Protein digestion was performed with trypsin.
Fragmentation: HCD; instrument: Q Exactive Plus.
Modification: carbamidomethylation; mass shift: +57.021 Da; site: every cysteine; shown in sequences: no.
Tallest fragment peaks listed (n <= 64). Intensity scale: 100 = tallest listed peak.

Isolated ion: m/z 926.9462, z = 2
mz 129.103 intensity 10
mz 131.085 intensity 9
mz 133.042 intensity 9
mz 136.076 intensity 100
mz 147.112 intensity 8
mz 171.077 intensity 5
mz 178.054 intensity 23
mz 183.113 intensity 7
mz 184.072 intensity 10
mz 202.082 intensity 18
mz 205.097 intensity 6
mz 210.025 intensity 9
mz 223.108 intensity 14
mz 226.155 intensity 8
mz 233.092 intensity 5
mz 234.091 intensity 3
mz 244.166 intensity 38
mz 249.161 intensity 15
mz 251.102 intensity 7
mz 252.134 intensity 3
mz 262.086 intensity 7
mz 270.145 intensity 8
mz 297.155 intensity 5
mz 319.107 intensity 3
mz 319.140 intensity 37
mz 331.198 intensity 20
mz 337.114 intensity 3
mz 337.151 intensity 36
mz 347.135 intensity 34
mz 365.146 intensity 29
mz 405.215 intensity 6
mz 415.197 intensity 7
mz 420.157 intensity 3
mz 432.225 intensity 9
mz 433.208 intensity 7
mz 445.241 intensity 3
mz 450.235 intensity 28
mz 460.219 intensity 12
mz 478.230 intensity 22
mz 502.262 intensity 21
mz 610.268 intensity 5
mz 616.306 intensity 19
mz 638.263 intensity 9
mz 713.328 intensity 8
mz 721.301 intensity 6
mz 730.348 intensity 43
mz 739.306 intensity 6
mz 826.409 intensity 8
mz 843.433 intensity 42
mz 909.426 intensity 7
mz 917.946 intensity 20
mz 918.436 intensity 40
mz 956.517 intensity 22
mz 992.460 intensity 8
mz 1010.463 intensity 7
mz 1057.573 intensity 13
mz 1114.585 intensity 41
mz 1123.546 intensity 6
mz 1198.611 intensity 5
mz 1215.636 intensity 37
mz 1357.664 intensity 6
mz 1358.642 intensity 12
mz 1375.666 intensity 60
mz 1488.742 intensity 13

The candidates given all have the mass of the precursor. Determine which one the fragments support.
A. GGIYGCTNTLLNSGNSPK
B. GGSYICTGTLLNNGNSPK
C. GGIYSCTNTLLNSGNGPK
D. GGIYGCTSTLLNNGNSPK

The answer is GGSYICTGTLLNNGNSPK, option B. Count the b and y ions that match: 5 for A, 22 for B, 8 for C and 12 for D.

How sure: confident
Peak identities:
129.10: y1-H2O
133.04: C(cam) immonium
136.08: Y immonium
147.11: y1
184.07: b3-H2O
202.08: b3
223.11: internal-SY-CO
226.16: y2-H2O
233.09: internal-SY-H2O
234.09: internal-CT-CO
244.17: y2
251.10: internal-SY
262.09: internal-CT
319.11: internal-CTG
331.20: y3
337.15: a4
347.14: b4-H2O
365.15: b4
420.16: internal-CTGT
445.24: y4
450.24: a5
460.22: b5-H2O
478.23: b5
502.26: y5
610.27: a6
616.31: y6
638.26: b6
713.33: y7-NH3
721.30: b7-H2O
730.35: y7
739.31: b7
826.41: y15(2+)
843.43: y8
917.95: p-H2O(2+)
918.44: p-NH3(2+)
956.52: y9
992.46: b10-H2O
1010.46: b10
1057.57: y10
1114.59: y11
1123.55: b11
1198.61: y12-NH3
1215.64: y12
1357.66: y13-H2O
1358.64: y13-NH3
1375.67: y13
1488.74: y14